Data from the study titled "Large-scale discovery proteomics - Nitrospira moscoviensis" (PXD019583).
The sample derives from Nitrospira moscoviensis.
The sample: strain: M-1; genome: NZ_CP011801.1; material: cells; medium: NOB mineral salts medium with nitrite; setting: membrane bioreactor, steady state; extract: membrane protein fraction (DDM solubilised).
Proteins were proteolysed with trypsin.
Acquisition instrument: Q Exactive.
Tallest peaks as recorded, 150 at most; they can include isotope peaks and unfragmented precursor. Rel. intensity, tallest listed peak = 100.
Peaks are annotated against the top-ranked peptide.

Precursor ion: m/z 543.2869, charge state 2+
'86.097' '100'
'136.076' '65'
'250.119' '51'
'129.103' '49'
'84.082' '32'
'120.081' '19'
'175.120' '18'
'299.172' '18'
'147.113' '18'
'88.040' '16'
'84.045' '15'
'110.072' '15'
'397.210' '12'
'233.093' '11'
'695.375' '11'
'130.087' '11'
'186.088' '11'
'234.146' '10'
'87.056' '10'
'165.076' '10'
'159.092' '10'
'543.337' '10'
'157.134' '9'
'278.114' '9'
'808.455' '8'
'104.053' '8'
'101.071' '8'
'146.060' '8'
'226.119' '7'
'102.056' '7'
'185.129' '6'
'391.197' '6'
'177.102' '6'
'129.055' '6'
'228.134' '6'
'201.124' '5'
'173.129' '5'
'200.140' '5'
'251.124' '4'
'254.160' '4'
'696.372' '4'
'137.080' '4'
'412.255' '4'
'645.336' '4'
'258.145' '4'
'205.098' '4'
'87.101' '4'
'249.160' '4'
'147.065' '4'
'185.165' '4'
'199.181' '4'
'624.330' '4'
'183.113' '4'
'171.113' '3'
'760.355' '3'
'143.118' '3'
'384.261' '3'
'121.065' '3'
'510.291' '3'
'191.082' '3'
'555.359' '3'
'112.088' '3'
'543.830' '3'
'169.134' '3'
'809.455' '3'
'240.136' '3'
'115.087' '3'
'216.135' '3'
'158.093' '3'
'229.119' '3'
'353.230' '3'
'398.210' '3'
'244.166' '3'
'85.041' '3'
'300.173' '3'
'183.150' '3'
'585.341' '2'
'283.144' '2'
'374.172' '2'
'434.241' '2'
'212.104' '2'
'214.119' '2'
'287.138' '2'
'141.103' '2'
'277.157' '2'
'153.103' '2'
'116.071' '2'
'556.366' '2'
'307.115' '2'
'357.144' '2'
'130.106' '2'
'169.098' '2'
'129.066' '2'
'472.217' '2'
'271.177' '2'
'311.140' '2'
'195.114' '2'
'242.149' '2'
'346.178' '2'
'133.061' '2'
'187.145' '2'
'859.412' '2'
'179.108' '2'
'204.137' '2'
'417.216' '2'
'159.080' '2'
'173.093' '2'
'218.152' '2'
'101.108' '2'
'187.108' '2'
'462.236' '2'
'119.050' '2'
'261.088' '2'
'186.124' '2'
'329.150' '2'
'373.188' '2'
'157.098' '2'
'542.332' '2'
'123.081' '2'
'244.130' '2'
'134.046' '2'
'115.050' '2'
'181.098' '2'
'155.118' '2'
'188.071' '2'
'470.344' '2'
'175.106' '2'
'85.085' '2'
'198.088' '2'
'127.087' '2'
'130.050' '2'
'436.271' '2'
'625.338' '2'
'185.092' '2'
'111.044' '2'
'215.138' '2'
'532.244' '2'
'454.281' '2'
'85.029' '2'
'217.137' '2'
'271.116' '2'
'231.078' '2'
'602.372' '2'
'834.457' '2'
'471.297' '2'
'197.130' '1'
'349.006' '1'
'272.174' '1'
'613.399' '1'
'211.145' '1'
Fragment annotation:
y1 +K 147.113
y2 +S 234.146
y3 +Y 397.210
y4 +I 510.291
y5 +N 624.330
y6 +A 695.375
y7 +L 808.455
b2 +NY 278.114
b3 +L 391.197
b4 +A 462.236
y1-H2O 129.103
y1-NH3 130.087
y2-H2O 216.135
b2-NH3 261.088
b3-H2O 373.188
b3-NH3 374.172
a1 87.056
a2 250.119
a4 434.241
internal-LA-CO 157.134
internal-AN-CO 158.093
internal-LA 185.129
internal-AN 186.088
internal-NI-CO 200.140
internal-NI 228.134
internal-YL-CO 249.160
internal-YL 277.157
internal-LAN 299.172
internal-LANI 412.255
imm. K-NH3 84.082
imm. L/I 86.097
imm. K 101.108
imm. Y 136.076
imm. K-NH3 M+1 85.085
imm. L/I M+1 87.101
y1-H2O M+1 130.106
imm. Y M+1 137.080
a2 M+1 251.124
internal-LAN M+1 300.173
y3 M+1 398.210
y5 M+1 625.338
y6 M+1 696.372
y7 M+1 809.455
Match: NYLANIYSK
Confidence: almost certain
Other contenders: none
Precursor error: +3.6 ppm | Bond coverage: 7 of 8 | Protein match: Transcriptional regulatory protein DevR (DosR) (devR, A0A0K2G7M3) | Protein positions: 192-200 | Organism: Nitrospira moscoviensis | Observed mass: 1084.559 Da